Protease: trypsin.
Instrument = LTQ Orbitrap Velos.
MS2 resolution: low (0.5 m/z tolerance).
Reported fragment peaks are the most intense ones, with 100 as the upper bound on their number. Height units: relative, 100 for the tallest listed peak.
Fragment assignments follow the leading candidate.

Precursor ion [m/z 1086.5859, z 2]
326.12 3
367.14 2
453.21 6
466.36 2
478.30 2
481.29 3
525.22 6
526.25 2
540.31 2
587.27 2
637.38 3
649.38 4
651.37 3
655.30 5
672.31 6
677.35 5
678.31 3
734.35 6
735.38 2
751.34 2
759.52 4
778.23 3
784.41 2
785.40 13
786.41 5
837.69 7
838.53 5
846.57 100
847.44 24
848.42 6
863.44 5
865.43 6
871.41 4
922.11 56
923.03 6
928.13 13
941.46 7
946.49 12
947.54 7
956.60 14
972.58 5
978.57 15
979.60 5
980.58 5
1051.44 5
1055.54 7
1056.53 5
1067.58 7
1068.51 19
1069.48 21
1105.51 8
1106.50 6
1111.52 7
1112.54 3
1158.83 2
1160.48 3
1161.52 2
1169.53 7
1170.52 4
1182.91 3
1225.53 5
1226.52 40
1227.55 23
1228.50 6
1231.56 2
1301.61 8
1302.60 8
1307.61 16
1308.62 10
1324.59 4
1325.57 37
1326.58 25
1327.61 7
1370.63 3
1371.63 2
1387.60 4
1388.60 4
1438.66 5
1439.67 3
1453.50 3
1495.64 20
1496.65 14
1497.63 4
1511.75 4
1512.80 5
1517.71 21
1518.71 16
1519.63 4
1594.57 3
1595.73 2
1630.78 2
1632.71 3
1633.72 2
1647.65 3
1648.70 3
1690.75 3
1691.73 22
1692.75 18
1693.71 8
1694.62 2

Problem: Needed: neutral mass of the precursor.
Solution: Using (m/z − 1.00728) × 2, the mass is 2171.157 Da.

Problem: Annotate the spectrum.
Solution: 525.22 is y5 | 672.31 is y6 | 785.40 is y7 | 941.46 is y9 | 1055.54 is y10 | 1169.53 is y11 | 1226.52 is y12 | 1325.57 is y13 | 1438.66 is y14 | 1495.64 is y15 | 1691.73 is y17 | 846.57 is y17^2+ | 928.13 is y18^2+ | 956.60 is y19^2+ | 481.29 is b4 | 677.35 is b6 | 734.35 is b7 | 946.49 is b9 | 1231.56 is b12 | 1387.60 is b14 | 1647.65 is b16 | 655.30 is y6-17 | 1307.61 is y13-18 | 1370.63 is b14-17 | 1630.78 is b16-17 | 453.21 is a4 | 649.38 is a6 | 526.25 is y5 isotope | 678.31 is b6 isotope | 735.38 is b7 isotope | 786.41 is y7 isotope | 947.54 is b9 isotope | 1056.53 is y10 isotope | 1170.52 is y11 isotope | 1227.55 is y12 isotope | 1308.62 is y13-18 isotope | 1326.58 is y13 isotope | 1371.63 is b14-17 isotope | 1388.60 is b14 isotope | 1439.67 is y14 isotope | 1496.65 is y15 isotope | 1648.70 is b16 isotope | 1692.75 is y17 isotope

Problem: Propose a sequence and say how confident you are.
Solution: IFGYPVGIVGNNGVLFSESAK[Label:2H(4)] (prob. 99%)

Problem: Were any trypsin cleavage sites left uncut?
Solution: No.